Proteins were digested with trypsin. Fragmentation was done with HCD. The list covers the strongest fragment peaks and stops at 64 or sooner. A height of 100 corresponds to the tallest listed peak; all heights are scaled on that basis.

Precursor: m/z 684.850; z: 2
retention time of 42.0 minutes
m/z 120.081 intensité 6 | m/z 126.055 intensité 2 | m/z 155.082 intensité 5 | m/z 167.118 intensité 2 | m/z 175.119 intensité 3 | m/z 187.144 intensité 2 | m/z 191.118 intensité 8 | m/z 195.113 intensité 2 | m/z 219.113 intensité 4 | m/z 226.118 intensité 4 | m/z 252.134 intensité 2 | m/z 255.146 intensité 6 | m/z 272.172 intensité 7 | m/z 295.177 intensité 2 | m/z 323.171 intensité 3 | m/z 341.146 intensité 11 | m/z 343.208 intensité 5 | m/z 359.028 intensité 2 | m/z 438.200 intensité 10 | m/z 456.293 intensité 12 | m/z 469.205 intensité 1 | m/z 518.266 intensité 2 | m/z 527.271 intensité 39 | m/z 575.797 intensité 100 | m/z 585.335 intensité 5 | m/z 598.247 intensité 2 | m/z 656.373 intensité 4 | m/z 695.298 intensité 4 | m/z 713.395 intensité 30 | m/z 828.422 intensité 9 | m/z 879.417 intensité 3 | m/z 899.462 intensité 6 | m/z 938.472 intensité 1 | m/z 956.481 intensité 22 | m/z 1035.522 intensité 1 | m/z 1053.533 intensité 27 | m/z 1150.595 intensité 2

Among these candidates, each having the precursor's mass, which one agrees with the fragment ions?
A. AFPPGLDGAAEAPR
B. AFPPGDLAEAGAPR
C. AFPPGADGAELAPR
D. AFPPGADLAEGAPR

C, AFPPGADGAELAPR. In terms of matched b and y ions, the counts are 10 for A, 10 for B, 15 for C and 12 for D.

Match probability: 99%
Identified fragments: 120.081: immonium F, 155.082: int(PG), 167.118: int(PP-CO), 175.119: y1, 191.118: a2, 195.113: int(PP), 219.113: b2, 226.118: int(PGA), 252.134: int(PPG), 255.146: y2-NH3, 272.172: y2, 323.171: int(PPGA), 341.146: int(PGAD), 343.208: y3, 438.200: int(PPGAD), 456.293: y4, 469.205: int(PGADGA), 518.266: y11-H2O^2, 527.271: y11^2, 575.797: y12^2, 585.335: y5, 656.373: y6, 713.395: y7, 828.422: y8, 899.462: y9, 938.472: y10-H2O, 956.481: y10, 1035.522: y11-H2O, 1053.533: y11, 1150.595: y12